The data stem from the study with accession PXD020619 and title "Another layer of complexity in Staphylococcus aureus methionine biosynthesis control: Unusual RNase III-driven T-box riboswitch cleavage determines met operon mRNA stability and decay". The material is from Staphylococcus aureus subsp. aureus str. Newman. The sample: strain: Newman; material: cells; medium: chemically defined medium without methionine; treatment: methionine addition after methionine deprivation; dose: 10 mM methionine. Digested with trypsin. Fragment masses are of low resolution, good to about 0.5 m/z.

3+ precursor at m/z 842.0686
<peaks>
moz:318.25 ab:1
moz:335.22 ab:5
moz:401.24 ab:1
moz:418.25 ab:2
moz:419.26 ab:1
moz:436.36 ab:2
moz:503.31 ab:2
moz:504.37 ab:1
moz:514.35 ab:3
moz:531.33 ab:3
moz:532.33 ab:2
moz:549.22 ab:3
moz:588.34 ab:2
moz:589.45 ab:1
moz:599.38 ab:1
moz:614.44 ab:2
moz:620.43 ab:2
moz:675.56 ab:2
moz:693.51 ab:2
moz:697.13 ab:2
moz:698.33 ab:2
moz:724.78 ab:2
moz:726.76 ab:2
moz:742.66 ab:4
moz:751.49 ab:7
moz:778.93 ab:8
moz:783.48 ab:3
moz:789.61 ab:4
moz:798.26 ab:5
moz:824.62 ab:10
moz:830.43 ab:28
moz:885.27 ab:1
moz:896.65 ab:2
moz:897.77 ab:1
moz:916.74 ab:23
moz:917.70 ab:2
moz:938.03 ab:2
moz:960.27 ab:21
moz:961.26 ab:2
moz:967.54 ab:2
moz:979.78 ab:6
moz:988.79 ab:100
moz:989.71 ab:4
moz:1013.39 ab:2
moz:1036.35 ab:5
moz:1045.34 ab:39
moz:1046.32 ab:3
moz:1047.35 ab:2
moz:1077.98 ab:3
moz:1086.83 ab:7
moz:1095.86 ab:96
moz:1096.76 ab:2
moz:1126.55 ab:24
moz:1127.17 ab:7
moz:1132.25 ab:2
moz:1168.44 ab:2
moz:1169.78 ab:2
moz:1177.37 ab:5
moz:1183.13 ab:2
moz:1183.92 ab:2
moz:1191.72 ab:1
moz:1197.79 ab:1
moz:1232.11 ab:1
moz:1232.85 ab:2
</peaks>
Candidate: NGYTLGSPITMVVTNDDFTHWR (highly likely, 90%)
Mods: none
Mass error: -0.5 ppm
Backbone bonds with an ion: 6 of 21
Protein match: Chorismate synthase (aroC, A6QH17)
Taxon: Staphylococcus aureus
Precursor neutral mass: 2523.184 Da
Fragment ions: y15++ = 916.74, y16++ = 960.27, y17++ = 988.79, y18++ = 1045.34, y18+++ = 697.13, y19++ = 1095.86, y20++ = 1177.37, b3 = 335.22, b5 = 549.22, b5-H2O = 531.33